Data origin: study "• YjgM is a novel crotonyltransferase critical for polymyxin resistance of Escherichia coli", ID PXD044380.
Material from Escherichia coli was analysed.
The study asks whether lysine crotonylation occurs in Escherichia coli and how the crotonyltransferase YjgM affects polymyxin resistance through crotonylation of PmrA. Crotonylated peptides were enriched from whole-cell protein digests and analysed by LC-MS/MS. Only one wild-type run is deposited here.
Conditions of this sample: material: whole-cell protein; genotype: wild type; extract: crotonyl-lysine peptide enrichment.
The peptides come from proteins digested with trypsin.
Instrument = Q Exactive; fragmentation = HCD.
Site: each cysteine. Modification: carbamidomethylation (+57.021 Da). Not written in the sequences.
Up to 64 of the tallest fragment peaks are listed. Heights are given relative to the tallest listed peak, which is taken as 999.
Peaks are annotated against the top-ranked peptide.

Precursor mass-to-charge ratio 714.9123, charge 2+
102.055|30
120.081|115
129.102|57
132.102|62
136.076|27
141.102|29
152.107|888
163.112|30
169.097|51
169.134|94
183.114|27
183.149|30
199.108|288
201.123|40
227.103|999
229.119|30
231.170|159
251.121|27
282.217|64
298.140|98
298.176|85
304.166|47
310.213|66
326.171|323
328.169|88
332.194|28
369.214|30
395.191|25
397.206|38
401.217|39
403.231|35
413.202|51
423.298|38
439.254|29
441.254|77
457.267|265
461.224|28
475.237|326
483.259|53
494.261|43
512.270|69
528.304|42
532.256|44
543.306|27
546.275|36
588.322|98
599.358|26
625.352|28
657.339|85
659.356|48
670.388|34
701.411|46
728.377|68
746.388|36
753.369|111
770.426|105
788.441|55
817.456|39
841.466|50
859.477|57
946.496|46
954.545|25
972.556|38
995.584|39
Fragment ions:
| m/z | ion |
|---|---|
| 132.102 | y1 +L |
| 231.170 | y2 +V |
| 457.267 | y4 +PE |
| 528.304 | y5 +A |
| 475.237 | b3 +FMK[Crotonyl] |
| 588.322 | b4 +I |
| 701.411 | b5 +I |
| 788.441 | b6 +S |
| 972.556 | b8 +LA |
| 439.254 | y4-H2O |
| 770.426 | b6-H2O |
| 954.545 | b8-H2O |
| 251.121 | a2 |
| 298.140 | int. APE |
| 326.171 | int. PEV |
| 369.214 | int. SLAP |
| 397.206 | int. APEV |
| 423.298 | int. K[Crotonyl]II |
| 441.254 | int. MK[Crotonyl]I |
| 102.055 | E immonium |
| 120.081 | F immonium |
Peptide matches:
#1 FMK[Crotonyl]IISLAPEVL 99%
Elemental formula: C69H113N13O17S
Intensity explained: 33%
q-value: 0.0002
Protein match: Large ribosomal subunit protein uL14 (rplN, P0ADY5)
Organism: Escherichia coli
Precursor neutral mass: 1427.810 Da
Stretches of unproven order: F1-K3, P9-E10